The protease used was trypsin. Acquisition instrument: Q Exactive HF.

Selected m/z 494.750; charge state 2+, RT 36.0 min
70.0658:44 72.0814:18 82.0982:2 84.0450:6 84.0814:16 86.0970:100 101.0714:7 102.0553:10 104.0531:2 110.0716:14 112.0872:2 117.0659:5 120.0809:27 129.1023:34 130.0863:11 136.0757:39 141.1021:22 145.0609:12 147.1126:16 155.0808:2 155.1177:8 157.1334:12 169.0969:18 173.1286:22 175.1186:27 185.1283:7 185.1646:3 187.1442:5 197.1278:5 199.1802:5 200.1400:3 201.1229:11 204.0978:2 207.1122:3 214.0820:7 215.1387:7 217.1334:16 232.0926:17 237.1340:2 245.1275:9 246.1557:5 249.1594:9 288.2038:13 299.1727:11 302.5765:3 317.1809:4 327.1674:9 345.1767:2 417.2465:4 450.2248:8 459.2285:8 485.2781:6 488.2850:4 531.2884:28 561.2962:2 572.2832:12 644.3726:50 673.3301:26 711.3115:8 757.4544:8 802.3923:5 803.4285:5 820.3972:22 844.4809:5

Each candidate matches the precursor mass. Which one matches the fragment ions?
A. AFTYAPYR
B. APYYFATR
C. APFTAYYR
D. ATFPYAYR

Answer: C

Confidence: 0.98
Fragment ions: 70.0658 P immonium; 112.0872 R-NH3 immonium; 120.0809 F immonium; 136.0757 Y immonium; 141.1021 a2; 169.0969 b2; 175.1186 y1; 450.2248 y7-H2O++; 459.2285 y7++; 572.2832 y4; 673.3301 y5; 802.3923 y6-H2O; 820.3972 y6
Probable second peptide in the scan: SGSIINEIR [z=2] - 145.0609 b2; 232.0926 b3; 288.2038 y2; 345.1767 b4; 417.2465 y3; 531.2884 y4; 644.3726 y5; 757.4544 y6